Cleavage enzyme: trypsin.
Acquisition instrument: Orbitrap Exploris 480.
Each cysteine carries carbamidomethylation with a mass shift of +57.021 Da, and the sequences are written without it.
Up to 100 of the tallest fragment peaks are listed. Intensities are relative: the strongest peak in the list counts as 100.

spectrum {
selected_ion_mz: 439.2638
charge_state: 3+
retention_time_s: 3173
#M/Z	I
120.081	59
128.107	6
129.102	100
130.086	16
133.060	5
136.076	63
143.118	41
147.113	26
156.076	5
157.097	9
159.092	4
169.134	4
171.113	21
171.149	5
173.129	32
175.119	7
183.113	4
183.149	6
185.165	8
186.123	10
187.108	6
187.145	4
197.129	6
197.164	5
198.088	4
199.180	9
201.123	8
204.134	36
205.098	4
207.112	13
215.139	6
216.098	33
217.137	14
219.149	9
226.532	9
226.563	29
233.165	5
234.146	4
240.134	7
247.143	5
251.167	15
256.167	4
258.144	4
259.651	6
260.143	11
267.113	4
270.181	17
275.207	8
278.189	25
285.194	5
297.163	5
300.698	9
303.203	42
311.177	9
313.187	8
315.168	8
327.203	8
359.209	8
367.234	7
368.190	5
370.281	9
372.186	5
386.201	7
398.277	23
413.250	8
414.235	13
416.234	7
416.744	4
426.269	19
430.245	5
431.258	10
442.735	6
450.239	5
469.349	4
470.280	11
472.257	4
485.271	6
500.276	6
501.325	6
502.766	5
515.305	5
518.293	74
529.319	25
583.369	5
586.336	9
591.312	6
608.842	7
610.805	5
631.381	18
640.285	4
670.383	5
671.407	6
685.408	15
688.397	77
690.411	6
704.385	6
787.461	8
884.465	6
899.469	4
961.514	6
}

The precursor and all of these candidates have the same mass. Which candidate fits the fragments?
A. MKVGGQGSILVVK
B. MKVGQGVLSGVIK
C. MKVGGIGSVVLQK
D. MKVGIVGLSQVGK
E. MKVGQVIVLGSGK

Answer: D
b and y ions that find a matching peak: 5 for A, 4 for B, 5 for C, 14 for D and 5 for E.

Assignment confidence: 0.99
Marked peaks:
129.10	y1-H2O+
688.40	y7+
518.29	y5+
303.20	y3+
204.13	y2+
147.11	y1+
529.32	b5+
398.28	int KVGI
631.38	y6+
270.18	int VGI
130.09	y1-NH3+
685.41	b7+
414.24	y4-NH3+
470.28	y10-H2O++
260.14	b2+
186.12	y2-H2O+
431.26	y4+
413.25	y4-H2O+
327.20	int GIVG
315.17	int SQV
787.46	y8+
359.21	b3+
416.23	b4+
240.13	int GLS-H2O
386.20	int GLSQ
500.28	y5-H2O+
187.11	y2-NH3+
501.33	a5+
259.65	y5++
372.19	int SQVG
670.38	y7-H2O+
285.19	y3-H2O+
258.14	int GLS